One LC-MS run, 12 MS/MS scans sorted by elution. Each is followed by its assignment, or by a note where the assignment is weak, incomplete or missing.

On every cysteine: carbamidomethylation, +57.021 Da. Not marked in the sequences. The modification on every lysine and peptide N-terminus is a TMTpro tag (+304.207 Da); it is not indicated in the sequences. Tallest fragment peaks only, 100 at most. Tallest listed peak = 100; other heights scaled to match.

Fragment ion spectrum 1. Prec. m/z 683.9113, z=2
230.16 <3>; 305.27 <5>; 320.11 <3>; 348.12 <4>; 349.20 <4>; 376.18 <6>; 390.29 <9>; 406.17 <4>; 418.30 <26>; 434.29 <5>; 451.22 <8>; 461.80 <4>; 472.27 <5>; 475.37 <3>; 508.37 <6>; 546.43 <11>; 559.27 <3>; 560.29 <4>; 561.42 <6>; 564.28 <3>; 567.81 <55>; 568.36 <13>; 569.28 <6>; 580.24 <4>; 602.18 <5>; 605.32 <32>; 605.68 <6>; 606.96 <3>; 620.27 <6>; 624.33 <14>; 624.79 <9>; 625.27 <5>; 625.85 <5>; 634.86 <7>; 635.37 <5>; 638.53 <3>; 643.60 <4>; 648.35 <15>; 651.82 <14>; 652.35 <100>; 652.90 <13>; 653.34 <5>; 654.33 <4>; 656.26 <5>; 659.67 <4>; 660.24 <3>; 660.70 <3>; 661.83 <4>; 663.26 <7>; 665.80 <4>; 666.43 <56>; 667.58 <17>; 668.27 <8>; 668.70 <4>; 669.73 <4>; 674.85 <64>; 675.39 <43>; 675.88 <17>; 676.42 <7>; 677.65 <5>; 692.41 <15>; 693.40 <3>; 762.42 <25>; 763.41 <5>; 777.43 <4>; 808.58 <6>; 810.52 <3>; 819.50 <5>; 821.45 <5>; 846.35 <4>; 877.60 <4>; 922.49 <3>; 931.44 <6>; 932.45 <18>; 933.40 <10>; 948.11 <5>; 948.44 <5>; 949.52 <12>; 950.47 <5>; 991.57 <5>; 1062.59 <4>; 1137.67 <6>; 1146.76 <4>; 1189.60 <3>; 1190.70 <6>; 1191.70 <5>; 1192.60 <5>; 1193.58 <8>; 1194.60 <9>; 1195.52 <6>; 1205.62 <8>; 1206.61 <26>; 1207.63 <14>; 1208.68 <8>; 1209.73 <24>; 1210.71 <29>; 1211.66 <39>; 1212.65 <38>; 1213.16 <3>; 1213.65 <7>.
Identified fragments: y1 +K (451.22), y2 +G (508.37), y3 +P (605.32), y4 +S (692.41), y5 +E (821.45), y6 +Q (949.52), b1 +I (418.30), b2 +Q (546.43), b4 +ES (762.42), y1-NH3 (434.29), y6-H2O (931.44), y6-NH3 (932.45), a1 (390.29), precursor-H2O++ (674.85), y4 isotope (693.40), b4 isotope (763.41), y6-NH3 isotope (933.40), y6 isotope (950.47)
Hits:
1. IQESPGK 80%

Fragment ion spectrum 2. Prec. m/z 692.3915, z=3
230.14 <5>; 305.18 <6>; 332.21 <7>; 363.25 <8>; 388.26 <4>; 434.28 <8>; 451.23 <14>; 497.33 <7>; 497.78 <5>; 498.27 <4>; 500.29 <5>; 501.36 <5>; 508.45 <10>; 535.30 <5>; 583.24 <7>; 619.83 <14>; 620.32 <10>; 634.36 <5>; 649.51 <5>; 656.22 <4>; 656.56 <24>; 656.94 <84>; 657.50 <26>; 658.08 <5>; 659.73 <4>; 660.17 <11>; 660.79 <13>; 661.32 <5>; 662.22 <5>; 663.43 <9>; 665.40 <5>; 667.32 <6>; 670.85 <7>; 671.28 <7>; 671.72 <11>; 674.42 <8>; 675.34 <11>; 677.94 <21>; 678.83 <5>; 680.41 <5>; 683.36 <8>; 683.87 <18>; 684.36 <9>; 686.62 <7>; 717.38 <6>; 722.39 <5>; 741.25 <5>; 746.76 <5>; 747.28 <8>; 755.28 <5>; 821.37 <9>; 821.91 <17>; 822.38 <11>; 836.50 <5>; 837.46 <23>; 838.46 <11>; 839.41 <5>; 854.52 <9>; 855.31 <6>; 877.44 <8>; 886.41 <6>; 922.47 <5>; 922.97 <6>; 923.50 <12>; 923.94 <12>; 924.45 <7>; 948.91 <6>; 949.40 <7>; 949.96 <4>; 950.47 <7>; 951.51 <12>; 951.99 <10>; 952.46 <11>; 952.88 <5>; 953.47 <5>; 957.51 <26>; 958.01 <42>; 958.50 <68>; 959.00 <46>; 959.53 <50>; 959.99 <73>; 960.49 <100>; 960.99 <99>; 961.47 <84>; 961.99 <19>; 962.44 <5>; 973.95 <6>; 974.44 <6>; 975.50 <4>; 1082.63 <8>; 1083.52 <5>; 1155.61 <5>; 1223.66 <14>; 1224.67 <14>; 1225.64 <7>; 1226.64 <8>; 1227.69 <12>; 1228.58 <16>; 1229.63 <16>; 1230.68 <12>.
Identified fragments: y1 +K (451.23), y5 (837.46), y6++ +R (497.33), y9++ +VVE (660.79), y12++ +TGY (821.91), b1 +E (434.28), b4 +TGY (755.28), b5 +V (854.52), b7 +VE (1082.63), b8++ +R (619.83), y4-H2O (722.39), b5-H2O (836.50), y5 isotope (838.46), b7 isotope (1083.52)
Hits:
1. ETGYVVERPSTTK 75%

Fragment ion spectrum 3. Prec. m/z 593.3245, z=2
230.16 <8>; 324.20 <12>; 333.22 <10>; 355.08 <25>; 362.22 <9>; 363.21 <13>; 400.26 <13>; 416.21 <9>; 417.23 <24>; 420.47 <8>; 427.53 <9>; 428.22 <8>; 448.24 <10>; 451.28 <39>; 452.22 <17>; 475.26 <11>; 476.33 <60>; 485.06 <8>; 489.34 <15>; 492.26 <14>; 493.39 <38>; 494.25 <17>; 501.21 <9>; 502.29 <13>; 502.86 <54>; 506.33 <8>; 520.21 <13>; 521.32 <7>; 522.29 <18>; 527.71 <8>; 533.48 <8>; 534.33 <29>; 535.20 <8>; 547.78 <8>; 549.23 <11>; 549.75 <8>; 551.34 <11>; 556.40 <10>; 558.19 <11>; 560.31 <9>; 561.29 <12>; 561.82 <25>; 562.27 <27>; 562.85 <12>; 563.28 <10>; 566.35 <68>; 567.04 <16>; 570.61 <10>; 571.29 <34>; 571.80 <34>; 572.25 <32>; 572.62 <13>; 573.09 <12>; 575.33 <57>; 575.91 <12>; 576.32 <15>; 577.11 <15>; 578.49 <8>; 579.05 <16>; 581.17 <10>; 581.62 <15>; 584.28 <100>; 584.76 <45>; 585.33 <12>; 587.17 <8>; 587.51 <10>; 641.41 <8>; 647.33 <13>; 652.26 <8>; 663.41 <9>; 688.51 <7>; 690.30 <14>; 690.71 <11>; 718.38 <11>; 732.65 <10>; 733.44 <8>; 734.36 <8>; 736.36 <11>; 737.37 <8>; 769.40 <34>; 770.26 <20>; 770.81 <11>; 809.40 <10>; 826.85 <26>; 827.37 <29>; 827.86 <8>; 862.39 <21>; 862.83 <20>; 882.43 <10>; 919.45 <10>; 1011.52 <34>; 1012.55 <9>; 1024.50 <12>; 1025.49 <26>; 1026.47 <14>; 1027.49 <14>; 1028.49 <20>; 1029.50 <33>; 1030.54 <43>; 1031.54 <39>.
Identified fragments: y3 +LER (417.23), y5 +TE (647.33), b4 (769.40), b5 +L (882.43), b6 +E (1011.52), precursor-H2O++ (584.28), b4 isotope (770.26), b6 isotope (1012.55)
Hits:
1. FSTELER 45%

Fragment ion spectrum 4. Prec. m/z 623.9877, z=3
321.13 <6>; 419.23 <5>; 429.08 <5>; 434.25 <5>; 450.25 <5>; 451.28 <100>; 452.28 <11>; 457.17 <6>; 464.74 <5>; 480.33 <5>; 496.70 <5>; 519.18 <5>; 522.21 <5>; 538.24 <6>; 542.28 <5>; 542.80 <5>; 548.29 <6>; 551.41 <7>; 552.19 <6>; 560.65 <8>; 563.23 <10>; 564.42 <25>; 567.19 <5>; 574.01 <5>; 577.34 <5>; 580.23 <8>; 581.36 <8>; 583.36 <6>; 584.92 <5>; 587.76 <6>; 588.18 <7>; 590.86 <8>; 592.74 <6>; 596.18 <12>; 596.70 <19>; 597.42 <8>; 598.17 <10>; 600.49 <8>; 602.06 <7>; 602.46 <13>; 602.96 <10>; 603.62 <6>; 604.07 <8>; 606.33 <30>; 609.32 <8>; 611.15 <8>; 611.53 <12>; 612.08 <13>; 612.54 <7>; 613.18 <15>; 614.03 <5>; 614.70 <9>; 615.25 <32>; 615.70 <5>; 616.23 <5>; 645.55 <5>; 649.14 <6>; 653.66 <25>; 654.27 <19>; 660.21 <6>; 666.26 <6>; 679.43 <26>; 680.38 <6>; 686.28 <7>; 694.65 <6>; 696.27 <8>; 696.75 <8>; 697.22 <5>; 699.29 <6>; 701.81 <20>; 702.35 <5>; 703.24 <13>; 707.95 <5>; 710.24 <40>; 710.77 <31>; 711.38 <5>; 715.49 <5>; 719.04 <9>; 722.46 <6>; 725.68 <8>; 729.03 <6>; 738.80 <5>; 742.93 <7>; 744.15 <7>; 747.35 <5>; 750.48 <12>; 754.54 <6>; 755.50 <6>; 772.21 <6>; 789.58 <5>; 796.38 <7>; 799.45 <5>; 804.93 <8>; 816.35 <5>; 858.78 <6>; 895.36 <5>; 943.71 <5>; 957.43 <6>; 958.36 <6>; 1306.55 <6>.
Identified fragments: y1 +K (451.28), y2 +L (564.42), y4 +GE (750.48), y7++ +GCQ (548.29), b6++ (560.65), b8 +GE (1306.55), b8++ (653.66), b9++ +L (710.77), y1-NH3 (434.25), a3 (747.35)
Hits:
1. FCYGCQGELK 65%

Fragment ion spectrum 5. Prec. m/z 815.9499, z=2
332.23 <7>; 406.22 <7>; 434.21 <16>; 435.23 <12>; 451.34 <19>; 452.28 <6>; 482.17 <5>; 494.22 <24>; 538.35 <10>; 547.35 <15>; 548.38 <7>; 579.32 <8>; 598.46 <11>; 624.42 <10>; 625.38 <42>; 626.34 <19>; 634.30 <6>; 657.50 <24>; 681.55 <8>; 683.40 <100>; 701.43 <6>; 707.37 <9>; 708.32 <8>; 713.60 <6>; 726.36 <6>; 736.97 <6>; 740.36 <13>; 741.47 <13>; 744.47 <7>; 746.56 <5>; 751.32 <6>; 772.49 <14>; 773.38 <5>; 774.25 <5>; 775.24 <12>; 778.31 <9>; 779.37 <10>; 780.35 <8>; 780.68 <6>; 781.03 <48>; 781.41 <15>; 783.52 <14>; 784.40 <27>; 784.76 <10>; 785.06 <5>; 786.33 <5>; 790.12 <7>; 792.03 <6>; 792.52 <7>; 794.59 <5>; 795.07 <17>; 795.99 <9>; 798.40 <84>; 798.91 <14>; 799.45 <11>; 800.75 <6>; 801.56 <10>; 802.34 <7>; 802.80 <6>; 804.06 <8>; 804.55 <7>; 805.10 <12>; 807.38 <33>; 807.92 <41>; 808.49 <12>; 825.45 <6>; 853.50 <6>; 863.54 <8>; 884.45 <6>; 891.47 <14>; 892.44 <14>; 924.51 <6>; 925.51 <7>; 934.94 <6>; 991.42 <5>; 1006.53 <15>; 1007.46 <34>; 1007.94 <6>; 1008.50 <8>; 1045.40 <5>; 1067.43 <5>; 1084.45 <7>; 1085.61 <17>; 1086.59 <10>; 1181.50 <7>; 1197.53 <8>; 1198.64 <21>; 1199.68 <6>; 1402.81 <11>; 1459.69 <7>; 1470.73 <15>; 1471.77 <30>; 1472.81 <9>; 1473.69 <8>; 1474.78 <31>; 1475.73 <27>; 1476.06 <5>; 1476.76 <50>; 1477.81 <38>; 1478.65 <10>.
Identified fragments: y1 +K (451.34), y2 +S (538.35), y3 +S (625.38), y4 +D (740.36), y5 +L (853.50), y6 +A (924.51), y8 +IC (1197.53), b1 +E (434.21), b2 +I (547.35), b3 +C (707.37), b4 +A (778.31), b5 +L (891.47), b6 +D (1006.53), a1 (406.22), a5 (863.54), precursor-H2O++ (807.38), precursor-NH3++ (807.92), y1 isotope (452.28), b2 isotope (548.38), y3 isotope (626.34)
Hits:
1. EICALDSSK 90%
Elemental formula: C57[13C]14H121N13[15N]4O23S
Explained intensity: 22%

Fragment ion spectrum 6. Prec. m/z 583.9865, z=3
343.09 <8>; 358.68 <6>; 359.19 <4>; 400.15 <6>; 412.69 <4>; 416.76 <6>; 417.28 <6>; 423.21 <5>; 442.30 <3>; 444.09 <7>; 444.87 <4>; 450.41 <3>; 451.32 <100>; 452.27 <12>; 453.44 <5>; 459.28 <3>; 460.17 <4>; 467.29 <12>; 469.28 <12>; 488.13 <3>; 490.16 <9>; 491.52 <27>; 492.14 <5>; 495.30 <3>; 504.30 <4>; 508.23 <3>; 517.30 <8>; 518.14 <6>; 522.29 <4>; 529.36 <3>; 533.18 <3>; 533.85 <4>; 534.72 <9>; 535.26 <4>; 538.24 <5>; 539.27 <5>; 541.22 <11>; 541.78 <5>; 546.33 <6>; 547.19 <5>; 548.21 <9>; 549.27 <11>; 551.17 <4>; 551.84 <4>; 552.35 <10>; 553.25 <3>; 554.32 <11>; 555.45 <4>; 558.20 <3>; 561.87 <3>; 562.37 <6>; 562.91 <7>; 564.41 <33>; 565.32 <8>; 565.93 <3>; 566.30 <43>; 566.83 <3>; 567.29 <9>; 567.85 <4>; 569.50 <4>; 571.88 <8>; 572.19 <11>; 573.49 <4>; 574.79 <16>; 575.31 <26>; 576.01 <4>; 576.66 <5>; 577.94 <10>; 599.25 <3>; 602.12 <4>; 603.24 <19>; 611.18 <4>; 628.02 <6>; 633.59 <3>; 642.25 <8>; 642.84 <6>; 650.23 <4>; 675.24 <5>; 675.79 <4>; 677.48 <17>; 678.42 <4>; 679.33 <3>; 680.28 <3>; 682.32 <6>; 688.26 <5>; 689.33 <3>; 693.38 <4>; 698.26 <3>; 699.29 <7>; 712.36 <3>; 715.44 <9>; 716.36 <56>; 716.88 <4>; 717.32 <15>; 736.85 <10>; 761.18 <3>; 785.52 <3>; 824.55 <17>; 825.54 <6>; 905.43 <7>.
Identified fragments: none
Hits: unidentified

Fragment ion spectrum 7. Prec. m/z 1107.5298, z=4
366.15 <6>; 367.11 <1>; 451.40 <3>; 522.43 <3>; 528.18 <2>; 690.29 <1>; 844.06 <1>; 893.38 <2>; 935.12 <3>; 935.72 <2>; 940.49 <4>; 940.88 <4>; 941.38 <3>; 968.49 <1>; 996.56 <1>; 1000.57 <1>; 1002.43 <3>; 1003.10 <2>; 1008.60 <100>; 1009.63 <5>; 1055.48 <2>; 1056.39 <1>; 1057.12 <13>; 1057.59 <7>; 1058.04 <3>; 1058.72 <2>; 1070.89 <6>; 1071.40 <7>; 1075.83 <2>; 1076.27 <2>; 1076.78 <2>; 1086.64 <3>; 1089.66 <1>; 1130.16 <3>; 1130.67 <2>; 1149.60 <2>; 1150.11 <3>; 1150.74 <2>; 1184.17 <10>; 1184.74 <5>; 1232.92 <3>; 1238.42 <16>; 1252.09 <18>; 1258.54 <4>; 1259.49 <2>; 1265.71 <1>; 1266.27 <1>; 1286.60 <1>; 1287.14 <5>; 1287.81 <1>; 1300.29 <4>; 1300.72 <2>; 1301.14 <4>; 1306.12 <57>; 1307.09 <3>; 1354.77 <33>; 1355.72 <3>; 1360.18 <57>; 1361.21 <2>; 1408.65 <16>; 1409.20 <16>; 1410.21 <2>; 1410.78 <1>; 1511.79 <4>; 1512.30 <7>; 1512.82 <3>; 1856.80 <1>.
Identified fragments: none
Hits: no peptide assigned

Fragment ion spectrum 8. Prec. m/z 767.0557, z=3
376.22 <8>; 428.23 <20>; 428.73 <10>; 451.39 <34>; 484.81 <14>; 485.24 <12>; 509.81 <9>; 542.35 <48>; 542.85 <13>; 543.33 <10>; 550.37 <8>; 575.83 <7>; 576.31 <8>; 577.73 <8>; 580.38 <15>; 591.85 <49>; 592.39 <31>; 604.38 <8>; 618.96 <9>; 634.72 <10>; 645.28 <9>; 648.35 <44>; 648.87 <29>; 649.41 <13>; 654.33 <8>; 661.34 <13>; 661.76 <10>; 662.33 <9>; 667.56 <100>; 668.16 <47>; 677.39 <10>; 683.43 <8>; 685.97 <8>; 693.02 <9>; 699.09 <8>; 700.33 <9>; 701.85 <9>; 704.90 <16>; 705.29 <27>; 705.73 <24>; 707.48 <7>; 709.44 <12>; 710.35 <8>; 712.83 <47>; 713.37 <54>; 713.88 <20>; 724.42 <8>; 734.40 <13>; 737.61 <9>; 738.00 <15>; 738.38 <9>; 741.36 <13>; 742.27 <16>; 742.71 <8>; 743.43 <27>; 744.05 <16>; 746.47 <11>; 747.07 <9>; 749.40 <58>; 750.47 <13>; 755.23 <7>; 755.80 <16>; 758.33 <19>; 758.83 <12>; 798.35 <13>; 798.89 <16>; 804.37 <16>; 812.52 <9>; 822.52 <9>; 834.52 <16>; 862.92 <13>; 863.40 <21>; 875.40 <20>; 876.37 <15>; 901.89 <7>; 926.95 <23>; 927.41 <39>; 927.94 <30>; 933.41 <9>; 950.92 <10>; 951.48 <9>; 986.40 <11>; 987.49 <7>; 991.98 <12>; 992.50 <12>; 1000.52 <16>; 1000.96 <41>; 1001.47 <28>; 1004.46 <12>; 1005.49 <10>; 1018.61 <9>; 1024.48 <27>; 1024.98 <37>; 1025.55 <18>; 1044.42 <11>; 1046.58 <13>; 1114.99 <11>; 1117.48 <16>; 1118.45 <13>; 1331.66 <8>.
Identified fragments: none
Hits: unidentified

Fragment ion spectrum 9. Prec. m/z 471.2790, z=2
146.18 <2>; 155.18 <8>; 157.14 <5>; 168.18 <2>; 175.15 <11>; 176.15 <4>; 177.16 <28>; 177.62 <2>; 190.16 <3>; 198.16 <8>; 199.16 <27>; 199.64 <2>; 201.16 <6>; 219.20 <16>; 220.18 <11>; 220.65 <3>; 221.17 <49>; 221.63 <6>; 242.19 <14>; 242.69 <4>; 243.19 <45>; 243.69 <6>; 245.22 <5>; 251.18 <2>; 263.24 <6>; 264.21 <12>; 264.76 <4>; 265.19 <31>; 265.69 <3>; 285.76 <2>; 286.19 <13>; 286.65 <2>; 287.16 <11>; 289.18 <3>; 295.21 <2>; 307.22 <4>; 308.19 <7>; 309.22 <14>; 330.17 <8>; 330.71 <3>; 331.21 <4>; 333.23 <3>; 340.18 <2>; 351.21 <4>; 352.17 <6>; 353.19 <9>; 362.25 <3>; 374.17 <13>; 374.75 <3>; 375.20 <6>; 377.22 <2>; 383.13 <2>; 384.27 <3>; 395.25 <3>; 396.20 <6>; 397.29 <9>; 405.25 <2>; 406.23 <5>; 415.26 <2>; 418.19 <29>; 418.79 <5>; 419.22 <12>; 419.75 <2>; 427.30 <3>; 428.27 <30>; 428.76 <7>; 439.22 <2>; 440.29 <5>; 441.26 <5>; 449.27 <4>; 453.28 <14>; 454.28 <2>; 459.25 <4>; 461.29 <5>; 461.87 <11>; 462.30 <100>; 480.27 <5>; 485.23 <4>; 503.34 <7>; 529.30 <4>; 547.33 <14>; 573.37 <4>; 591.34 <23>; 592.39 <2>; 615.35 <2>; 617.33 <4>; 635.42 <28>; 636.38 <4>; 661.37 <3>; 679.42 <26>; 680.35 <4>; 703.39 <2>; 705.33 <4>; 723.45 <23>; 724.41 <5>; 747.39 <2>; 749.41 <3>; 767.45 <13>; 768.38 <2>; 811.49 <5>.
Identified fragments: none
Hits: none found

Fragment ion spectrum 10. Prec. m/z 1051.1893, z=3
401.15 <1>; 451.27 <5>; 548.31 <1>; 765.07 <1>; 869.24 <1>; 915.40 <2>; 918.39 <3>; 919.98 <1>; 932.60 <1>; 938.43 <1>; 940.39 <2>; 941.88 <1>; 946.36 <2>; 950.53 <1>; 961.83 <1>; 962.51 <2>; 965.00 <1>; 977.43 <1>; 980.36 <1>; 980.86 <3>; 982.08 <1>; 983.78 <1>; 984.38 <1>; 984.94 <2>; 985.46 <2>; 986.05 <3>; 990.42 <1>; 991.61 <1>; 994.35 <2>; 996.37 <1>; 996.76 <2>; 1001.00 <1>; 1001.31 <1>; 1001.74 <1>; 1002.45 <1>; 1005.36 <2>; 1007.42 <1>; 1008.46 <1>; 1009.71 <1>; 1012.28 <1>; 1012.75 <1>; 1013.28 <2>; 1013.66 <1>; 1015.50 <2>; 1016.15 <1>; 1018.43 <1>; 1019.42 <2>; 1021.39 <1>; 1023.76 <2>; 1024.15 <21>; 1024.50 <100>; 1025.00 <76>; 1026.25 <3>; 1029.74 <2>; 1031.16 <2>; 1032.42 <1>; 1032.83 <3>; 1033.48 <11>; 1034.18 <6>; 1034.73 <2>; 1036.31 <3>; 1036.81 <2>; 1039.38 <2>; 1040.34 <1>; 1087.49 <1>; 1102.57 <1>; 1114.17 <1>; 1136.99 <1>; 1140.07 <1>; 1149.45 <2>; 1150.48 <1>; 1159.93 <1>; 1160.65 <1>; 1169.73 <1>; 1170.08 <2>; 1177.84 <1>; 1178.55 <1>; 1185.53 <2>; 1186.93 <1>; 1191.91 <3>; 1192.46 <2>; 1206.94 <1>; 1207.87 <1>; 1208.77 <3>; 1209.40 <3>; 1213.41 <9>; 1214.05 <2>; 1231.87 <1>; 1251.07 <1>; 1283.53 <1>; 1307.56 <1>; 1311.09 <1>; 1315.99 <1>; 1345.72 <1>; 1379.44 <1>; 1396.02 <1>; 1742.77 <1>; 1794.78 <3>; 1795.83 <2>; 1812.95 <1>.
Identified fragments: none
Hits: no reliable match

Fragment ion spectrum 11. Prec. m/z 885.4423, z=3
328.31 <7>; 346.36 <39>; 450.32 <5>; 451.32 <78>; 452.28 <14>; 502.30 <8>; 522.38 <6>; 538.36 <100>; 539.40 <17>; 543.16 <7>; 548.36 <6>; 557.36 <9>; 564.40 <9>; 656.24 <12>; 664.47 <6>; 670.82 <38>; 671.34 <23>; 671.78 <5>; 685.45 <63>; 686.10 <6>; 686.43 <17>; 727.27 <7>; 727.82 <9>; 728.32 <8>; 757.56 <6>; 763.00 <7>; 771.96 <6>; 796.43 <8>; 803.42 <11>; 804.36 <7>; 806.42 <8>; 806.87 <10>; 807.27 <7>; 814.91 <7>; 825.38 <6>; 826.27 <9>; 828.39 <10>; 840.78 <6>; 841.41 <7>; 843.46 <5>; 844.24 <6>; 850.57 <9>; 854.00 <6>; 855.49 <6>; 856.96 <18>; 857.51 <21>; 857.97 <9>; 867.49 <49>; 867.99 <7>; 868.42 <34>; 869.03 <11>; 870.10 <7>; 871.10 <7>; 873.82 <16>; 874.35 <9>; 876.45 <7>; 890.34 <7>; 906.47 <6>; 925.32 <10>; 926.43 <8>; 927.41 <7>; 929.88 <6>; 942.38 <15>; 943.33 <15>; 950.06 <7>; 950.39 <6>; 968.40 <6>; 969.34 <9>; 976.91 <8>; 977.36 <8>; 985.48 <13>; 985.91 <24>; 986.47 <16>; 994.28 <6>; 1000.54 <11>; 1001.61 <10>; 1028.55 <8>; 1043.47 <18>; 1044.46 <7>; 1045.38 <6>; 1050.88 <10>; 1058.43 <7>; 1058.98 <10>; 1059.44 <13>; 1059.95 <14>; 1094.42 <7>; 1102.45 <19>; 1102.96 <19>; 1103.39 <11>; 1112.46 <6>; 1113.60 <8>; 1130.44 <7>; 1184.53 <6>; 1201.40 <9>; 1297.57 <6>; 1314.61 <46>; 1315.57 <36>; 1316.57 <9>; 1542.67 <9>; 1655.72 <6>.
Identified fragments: none
Hits: none found

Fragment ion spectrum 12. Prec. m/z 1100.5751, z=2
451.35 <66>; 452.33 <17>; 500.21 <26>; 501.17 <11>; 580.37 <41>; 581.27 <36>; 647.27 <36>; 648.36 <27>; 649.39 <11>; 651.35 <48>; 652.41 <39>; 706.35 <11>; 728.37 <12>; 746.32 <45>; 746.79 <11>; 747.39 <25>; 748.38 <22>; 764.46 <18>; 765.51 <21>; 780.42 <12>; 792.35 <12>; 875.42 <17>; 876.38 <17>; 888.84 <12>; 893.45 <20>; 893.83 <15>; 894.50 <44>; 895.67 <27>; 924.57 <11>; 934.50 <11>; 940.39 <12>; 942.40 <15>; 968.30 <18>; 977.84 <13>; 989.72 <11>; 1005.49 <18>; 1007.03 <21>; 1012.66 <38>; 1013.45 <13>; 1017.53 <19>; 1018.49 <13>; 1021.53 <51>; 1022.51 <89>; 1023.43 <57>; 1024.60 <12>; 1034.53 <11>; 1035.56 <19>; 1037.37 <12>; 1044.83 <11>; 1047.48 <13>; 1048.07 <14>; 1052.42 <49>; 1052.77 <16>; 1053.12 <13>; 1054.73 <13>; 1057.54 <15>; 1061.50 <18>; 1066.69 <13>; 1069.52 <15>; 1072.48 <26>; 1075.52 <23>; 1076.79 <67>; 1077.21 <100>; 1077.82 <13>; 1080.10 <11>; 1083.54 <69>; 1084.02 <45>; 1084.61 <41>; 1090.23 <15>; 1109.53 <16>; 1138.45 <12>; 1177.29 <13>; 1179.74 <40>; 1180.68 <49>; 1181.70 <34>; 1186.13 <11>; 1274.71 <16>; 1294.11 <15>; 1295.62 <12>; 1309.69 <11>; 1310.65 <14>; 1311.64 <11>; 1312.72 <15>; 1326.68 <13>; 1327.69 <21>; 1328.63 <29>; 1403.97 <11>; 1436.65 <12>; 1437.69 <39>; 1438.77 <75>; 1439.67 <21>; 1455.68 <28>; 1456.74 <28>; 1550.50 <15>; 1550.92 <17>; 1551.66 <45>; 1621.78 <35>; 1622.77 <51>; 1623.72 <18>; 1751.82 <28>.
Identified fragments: y1 +K (451.35), y4 +NAQ (764.46), y5 +E (893.45), y6 +Q (1021.53), b4 (792.35), b8 (1179.74), b10 +QE (1436.65), b12 +NA (1621.78), b7-H2O (1005.49), y1 isotope (452.33)
Hits:
1. QTEEGSSRQENAQK 85%
Elemental formula: C77[13C]14H152N24[15N]4O34
Explained intensity: 12%

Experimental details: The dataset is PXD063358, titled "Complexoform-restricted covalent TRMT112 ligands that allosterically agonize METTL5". Organism: Homo sapiens. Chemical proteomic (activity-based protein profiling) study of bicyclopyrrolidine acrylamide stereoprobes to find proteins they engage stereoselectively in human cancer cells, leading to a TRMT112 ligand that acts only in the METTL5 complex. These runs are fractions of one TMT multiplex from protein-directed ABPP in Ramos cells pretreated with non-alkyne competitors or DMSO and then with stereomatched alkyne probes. The sample: strain: Ramos; material: cells; extract: streptavidin enrichment of probe-labelled proteins (protein-directed ABPP); method: TMT multiplex, MS3, Orbitrap; multiplexed conditions: DMSO or competitors FWG-1A, FWG-1B, FWG-2A, FWG-2B (50 µM, 3 h) followed by alkyne probes FWG-3A, FWG-3B, FWG-4A, FWG-4B (10 µM, 1 h); fraction: 06. Protease used: trypsin. Precursors were fragmented using CID. Fragment masses are of low resolution, good to about 0.5 m/z.